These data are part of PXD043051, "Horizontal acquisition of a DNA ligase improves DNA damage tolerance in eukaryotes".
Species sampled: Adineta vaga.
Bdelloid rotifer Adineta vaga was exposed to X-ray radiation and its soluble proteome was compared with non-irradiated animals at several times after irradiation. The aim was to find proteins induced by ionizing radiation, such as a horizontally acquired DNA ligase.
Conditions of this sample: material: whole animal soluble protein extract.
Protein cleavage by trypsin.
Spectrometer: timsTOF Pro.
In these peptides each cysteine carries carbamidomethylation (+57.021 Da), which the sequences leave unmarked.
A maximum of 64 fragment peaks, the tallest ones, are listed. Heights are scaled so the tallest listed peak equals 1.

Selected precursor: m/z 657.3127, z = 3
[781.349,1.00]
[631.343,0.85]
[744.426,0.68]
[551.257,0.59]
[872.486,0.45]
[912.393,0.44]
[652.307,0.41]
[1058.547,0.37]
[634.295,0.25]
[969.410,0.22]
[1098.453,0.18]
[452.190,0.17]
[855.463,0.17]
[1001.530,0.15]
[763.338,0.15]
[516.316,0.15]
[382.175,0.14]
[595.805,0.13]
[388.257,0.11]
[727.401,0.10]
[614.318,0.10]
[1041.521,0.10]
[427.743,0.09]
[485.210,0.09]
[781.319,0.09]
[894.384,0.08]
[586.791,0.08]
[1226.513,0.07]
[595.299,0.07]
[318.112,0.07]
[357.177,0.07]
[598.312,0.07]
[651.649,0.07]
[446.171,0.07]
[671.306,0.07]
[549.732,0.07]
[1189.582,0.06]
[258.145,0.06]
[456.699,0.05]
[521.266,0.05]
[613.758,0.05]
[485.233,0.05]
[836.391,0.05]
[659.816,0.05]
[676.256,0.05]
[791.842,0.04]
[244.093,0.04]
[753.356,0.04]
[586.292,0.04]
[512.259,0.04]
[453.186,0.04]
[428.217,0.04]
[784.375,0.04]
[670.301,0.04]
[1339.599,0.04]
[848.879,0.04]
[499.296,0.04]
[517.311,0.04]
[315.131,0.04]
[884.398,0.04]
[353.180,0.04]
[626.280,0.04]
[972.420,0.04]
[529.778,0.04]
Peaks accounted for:
m/z 388.257: y3+ +LQK
m/z 516.316: y4+ +Q
m/z 631.343: y5+ +D
m/z 744.426: y6+ +I
m/z 872.486: y7+ +Q
m/z 1001.530: y8+ +E
m/z 1058.547: y9+ +G
m/z 529.778: y9++
m/z 1189.582: y10+ +M
m/z 595.299: y10++
m/z 659.816: y11++ +E
m/z 452.190: b4+
m/z 551.257: b5+ +V
m/z 652.307: b6+ +T
m/z 781.349: b7+ +E
m/z 912.393: b8+ +M
m/z 456.699: b8++
m/z 969.410: b9+ +G
m/z 485.210: b9++
m/z 1098.453: b10+ +E
m/z 549.732: b10++
m/z 1226.513: b11+ +Q
m/z 613.758: b11++
m/z 1339.599: b12+ +I
m/z 670.301: b12++
m/z 791.842: b14++ +DQ
m/z 258.145: y2-NH3+
m/z 614.318: y5-NH3+
m/z 727.401: y6-NH3+
m/z 855.463: y7-NH3+
m/z 427.743: y7-H2O++
m/z 1041.521: y9-NH3+
m/z 521.266: y9-NH3++
m/z 586.292: y10-H2O++
m/z 586.791: y10-NH3++
m/z 634.295: b6-H2O+
m/z 763.338: b7-H2O+
m/z 382.175: b7-H2O++
m/z 894.384: b8-H2O+
m/z 753.356: a7+
m/z 884.398: a8+
m/z 244.093: internal QD
m/z 315.131: internal QDA
m/z 318.112: internal EMG
m/z 357.177: internal QID
m/z 428.217: internal GEQI
m/z 446.171: internal MGEQ
m/z 485.233: internal QIDQ
Candidate: HQDAVTEMGEQIDQLQK
Posterior probability: 0.99
Chemical formula: C81H132N24O31S
Calculated monoisotopic mass: 1968.9211 Da
Intensity explained: 91%
Residues whose order the peaks leave open: H1-A4, L15-K17